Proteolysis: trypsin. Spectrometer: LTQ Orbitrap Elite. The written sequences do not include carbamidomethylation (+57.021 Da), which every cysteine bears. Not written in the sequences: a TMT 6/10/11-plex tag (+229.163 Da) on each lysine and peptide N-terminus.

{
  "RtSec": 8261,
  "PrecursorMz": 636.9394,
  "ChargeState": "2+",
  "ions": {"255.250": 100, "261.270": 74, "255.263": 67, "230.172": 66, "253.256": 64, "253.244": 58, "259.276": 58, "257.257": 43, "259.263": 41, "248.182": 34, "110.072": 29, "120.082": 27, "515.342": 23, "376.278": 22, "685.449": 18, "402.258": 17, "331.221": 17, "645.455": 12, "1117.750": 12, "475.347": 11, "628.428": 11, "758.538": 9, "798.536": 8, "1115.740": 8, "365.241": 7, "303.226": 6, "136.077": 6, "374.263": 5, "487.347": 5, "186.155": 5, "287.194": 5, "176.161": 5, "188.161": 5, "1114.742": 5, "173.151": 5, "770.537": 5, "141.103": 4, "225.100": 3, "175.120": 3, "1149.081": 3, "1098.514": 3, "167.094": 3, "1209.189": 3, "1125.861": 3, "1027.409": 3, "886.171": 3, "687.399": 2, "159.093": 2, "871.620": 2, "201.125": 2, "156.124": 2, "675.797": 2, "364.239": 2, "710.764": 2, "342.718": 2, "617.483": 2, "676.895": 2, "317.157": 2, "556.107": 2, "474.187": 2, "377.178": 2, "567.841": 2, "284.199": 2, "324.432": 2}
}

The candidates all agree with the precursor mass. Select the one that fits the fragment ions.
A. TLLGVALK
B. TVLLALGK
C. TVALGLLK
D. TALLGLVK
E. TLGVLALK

TALLGLVK, choice D. The counts of b and y ions that match are 2 for A, 2 for B, 2 for C, 11 for D and 2 for E.

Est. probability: 99%
Fragment assignments:
- tag ion, 230.172
- a(1), 303.226
- b(1), 331.221
- a(2), 374.263
- y(1), 376.278
- b(2), 402.258
- y(2), 475.347
- a(3), 487.347
- b(3), 515.342
- b(4), 628.428
- y(4), 645.455
- b(5), 685.449
- y(5), 758.538
- a(6), 770.537
- b(6), 798.536
- y(6), 871.620